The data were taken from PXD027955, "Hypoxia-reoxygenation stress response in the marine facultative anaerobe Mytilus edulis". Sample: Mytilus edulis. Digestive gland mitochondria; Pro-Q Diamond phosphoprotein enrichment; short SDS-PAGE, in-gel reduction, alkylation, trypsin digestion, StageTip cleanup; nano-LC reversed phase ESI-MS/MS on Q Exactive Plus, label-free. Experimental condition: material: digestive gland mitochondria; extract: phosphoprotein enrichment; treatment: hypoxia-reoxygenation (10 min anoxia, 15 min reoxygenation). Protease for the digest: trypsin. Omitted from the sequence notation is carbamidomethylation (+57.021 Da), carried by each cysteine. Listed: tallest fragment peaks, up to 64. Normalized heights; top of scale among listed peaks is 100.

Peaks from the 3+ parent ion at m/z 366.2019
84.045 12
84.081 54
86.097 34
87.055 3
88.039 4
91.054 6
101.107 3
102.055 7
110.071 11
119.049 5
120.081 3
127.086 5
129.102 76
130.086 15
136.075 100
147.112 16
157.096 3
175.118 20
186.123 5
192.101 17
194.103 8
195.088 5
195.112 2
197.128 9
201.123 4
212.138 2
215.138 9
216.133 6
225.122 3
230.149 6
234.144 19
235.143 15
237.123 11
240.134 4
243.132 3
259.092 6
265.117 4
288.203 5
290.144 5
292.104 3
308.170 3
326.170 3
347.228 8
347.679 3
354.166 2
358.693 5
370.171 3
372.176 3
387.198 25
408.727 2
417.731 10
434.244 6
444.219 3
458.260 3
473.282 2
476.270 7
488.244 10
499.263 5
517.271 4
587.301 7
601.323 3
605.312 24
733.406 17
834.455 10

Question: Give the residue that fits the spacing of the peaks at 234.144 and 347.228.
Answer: Spacing 113.084 -> leucine or isoleucine (L/I), residue mass 113.084.

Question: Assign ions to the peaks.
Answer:
y1: 147.112
y2: 234.144
y3: 347.228
y4: 476.270
y5: 605.312
y6: 733.406
y7: 834.455
y7^2: 417.731
y8^2: 499.263
y1-H2O: 129.102
y1-NH3: 130.086
y2-H2O: 216.133
y4-H2O: 458.260
y5-H2O: 587.301
y6-NH3^2: 358.693
y7-H2O^2: 408.727
a2: 235.143
int. LS: 201.123
int. TK-H2O: 212.138
int. EL-CO: 215.138
int. EL-H2O: 225.122
int. TK: 230.149
int. YT-CO: 237.123
int. EL: 243.132
int. EE: 259.092
int. YT: 265.117
int. EEL-H2O: 354.166
int. EEL: 372.176
imm E-H2O: 84.045
imm K-NH3: 84.081
imm L/I: 86.097
imm K: 101.107
imm E: 102.055
imm Y: 136.075

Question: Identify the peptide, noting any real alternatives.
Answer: VYTKEELSK
Chance of being right: 0.99
Lower-ranked matches: -

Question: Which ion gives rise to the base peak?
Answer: m/z 136.075 corresponds to imm Y, i.e. the immonium ion of tyrosine.

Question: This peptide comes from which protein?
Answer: Neuferricin,Neuferricin homolog (MEDL_1894, A0A8S3PXI8), residues 60 to 68.

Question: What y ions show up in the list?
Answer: y1, y2, y3, y4, y5, y6, y7 and y8.

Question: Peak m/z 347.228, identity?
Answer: m/z: 347.228 | Ion: y3 | Description: the last 3 residues (LSK), charge 1+